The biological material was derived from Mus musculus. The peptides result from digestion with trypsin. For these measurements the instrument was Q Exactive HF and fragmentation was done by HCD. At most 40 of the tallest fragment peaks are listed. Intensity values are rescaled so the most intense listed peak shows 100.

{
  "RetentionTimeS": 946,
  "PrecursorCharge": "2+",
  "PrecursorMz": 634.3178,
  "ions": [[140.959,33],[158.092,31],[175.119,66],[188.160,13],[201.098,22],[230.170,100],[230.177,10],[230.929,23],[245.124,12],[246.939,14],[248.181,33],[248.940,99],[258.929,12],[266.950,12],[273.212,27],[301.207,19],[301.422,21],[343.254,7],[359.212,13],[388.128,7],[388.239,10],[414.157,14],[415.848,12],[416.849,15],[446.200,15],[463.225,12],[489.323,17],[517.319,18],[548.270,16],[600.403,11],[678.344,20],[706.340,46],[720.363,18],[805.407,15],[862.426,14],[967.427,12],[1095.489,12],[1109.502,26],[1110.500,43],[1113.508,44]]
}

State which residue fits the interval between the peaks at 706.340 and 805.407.
Gap: 99.067 | Match: valine (V) | Residue mass: 99.068

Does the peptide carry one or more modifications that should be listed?
Yes, a TMT 6/10/11-plex tag on the N-terminus and carbamidomethylation on C3.

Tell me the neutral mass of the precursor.
It is 1266.621 Da, since (m/z − 1.00728) × 2 gives that value.

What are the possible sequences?
[TMT6plex]-ASC[Carbamidomethyl]SAVGSGSR 0.99

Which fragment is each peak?
158.092 → y1-NH3+
175.119 → y1+
230.170 → tag ion
245.124 → y2-NH3+
273.212 → a1+
301.207 → b1+
388.239 → b2+
446.200 → y5-NH3+
463.225 → y5+
548.270 → b3+
678.344 → a5+
706.340 → b5+
720.363 → y8+
805.407 → b6+
862.426 → b7+
967.427 → y10+